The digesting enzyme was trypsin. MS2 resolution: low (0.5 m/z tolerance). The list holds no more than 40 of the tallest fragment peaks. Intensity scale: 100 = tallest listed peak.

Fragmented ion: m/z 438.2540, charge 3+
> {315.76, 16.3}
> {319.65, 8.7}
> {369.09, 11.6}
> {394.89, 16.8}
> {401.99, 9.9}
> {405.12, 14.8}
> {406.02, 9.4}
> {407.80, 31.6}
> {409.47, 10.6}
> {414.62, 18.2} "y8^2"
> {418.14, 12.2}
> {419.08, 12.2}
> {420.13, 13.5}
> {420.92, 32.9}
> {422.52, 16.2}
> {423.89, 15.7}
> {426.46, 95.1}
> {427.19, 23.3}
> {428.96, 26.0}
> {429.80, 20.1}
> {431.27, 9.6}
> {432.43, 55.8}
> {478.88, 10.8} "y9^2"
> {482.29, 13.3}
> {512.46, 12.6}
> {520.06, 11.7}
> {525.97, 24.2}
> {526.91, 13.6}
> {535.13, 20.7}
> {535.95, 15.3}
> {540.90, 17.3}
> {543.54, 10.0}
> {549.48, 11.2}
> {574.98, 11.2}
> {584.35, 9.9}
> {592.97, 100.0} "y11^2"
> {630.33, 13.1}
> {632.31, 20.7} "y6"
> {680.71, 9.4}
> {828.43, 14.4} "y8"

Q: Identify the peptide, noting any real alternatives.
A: KDIKPVAESTPK
Estimated confidence: 99%

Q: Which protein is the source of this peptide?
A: Microtubule-associated protein futsch (CGI_10019640, K1PNL0), residues 631 to 642 (other genes whose proteins hold it: 1).

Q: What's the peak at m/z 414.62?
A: The ion y8^2 gives the peak at m/z 414.62; it corresponds to the last 8 residues (PVAESTPK), charge 2+.